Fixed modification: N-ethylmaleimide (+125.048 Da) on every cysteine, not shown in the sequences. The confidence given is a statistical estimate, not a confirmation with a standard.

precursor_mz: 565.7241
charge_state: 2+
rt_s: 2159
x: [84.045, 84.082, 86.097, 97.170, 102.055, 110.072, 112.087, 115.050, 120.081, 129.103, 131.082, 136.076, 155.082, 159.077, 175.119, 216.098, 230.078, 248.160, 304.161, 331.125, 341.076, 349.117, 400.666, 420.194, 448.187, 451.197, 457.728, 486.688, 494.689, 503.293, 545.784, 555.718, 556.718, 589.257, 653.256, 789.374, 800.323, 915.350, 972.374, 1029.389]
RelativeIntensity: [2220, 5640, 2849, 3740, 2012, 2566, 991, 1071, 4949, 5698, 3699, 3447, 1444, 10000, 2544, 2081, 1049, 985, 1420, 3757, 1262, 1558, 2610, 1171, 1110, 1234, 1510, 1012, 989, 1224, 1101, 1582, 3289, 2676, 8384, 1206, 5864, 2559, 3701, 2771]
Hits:
* TGGDFSDM(ox)ER, 0.99
Modifications: oxidation on M8 | Elemental formula: C44H67N13O20S | Precursor mass error: -0.8 ppm | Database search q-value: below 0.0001 | Residues the ladder does not order: S6-D7
Annotation:
  159.077 b_2
  653.256 y_5
  800.323 y_6
  120.081 Imm-F
  331.125 b_4
  972.374 y_8
  131.082 a_2
  556.718 precursor-H2O++
  1029.389 y_9
  589.257 y_5-CH4SO
  400.666 y_6++
  915.350 y_7
  175.119 y_1
  84.045 Imm-E-H2O
  216.098 b_3
  102.055 Imm-E
  304.161 y_2
  451.197 y_3
  115.050 GG internal
  230.078 GGD internal
  486.688 y_8++
  112.087 Imm-R-NH3

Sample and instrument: The analysed material came from Drosophila melanogaster. The enzyme used for digestion was trypsin. Acquired on Q Exactive Plus with HCD.